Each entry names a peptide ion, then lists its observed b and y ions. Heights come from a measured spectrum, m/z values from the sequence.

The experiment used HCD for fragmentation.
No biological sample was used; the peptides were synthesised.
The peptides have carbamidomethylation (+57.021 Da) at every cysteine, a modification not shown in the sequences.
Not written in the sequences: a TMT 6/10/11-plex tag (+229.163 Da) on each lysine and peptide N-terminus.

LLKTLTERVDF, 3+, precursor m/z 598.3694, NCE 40
514.368   100.00 = b5(2+)
343.254   98.00 = b1
629.413   96.00 = b7(2+)
457.826   87.99 = b4(2+)
564.891   85.99 = b6(2+)
407.302   64.01 = b3(2+)
725.927   56.01 = y10(2+)
166.086   46.00 = y1
536.283   37.99 = y4
456.338   36.01 = b2
281.113   34.01 = y2
669.385   22.00 = y9(2+)
980.505   20.00 = y8
766.373   18.01 = y6
879.457   14.00 = y7
665.325   8.00 = y5

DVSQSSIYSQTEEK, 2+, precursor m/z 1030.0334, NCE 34
345.197   100.00 = b1
376.276   68.99 = y1
1113.562   62.01 = y7
833.420   58.01 = b6
950.499   56.98 = y6
444.266   56.01 = b2
505.318   54.00 = y2
531.298   45.00 = b3
659.356   43.99 = b4
746.388   40.99 = b5
946.504   40.99 = b7
735.409   37.99 = y4
1109.568   29.00 = b8
634.361   28.00 = y3
1226.647   27.00 = y8
1400.711   23.00 = y10

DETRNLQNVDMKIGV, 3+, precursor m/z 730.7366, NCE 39
731.389   100.00 = b4
707.860   62.01 = b10(2+)
345.197   31.01 = b1
776.490   22.00 = y5
474.240   18.01 = b2
891.517   18.01 = y6
600.812   16.00 = b8(2+)
366.198   11.00 = b4(2+)
1414.712   11.00 = b10
645.450   10.00 = y4
543.791   9.00 = b7(2+)
773.380   9.00 = b11(2+)
575.287   8.00 = b3
423.219   7.00 = b5(2+)
923.506   7.00 = y14(2+)
650.346   6.00 = b9(2+)
958.516   6.00 = b6
479.761   5.00 = b6(2+)
858.985   5.00 = y13(2+)
1104.628   5.00 = y8
1545.753   4.00 = b11
990.586   3.00 = y7
1086.574   3.00 = b7
1232.687   3.00 = y9
118.086   2.00 = y1
175.108   2.00 = y2
1200.617   2.00 = b8

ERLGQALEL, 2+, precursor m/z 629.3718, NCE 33
563.825   100.00 = b8(2+)
573.324   45.00 = y5
499.303   36.01 = b7(2+)
442.761   18.01 = b6(2+)
407.243   6.00 = b5(2+)
997.599   5.00 = b7
132.102   4.00 = y1
261.145   4.00 = y2
343.213   4.00 = b4(2+)
359.213   4.00 = b1
884.515   4.00 = b6
515.314   3.00 = b2
813.478   2.00 = b5
899.531   2.00 = y8
1126.642   2.00 = b8
374.229   1.00 = y3
685.419   1.00 = b4

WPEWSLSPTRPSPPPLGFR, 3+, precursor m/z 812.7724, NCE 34
1011.034   100.00 = y18(2+)
416.250   73.68 = b1
967.536   30.52 = y9
735.391   20.00 = b10(2+)
897.986   20.00 = y16(2+)
175.119   17.90 = y1
827.433   15.78 = b12(2+)
642.345   11.58 = b3
783.451   10.53 = y7
804.946   8.42 = y15(2+)
915.456   8.42 = b5
1115.572   8.42 = b7
392.229   6.32 = y7(2+)
1029.554   6.32 = b16(2+)
661.372   5.26 = y12(2+)
828.424   5.26 = b4
1028.540   5.26 = b6
1131.599   5.26 = b18(2+)
704.888   4.21 = y13(2+)
1058.065   4.21 = b17(2+)
686.398   3.16 = y6
761.430   3.16 = y14(2+)
343.703   2.11 = y6(2+)
379.209   2.11 = y3
562.322   2.11 = y10(2+)
589.346   2.11 = y5
870.483   2.11 = y8
962.507   2.11 = y17(2+)
322.187   1.05 = y2
484.272   1.05 = y9(2+)
875.959   1.05 = b13(2+)

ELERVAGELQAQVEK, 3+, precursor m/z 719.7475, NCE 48
359.213   100.00 = b1
376.276   93.31 = y1
472.297   73.34 = b2
601.339   68.02 = b3
505.318   45.34 = y2
557.309   45.34 = b8(2+)
604.387   26.66 = y3
379.224   20.00 = b4(2+)
1113.610   20.00 = b8
677.880   13.33 = b10(2+)
492.787   9.33 = b7(2+)
757.441   9.33 = b4
803.482   9.33 = y5
1226.694   6.67 = b9
732.445   5.33 = y4
984.568   5.33 = b7
613.851   4.00 = b9(2+)
1044.625   4.00 = y7

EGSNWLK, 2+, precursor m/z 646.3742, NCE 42
376.276   100.00 = y1
617.309   41.99 = b4
489.360   37.99 = y2
359.213   30.00 = b1
803.389   20.00 = b5
503.266   13.00 = b3
416.234   11.00 = b2
675.439   10.00 = y3
916.473   10.00 = b6
933.536   8.00 = y6
789.482   4.00 = y4
876.514   3.00 = y5

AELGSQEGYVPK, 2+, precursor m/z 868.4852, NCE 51
430.250   100.00 = b2
301.207   68.02 = b1
473.328   35.01 = y2
600.355   28.00 = b4
376.276   24.00 = y1
543.334   24.00 = b3
687.387   14.00 = b5
815.446   8.00 = b6
944.489   6.00 = b7
1001.510   3.00 = b8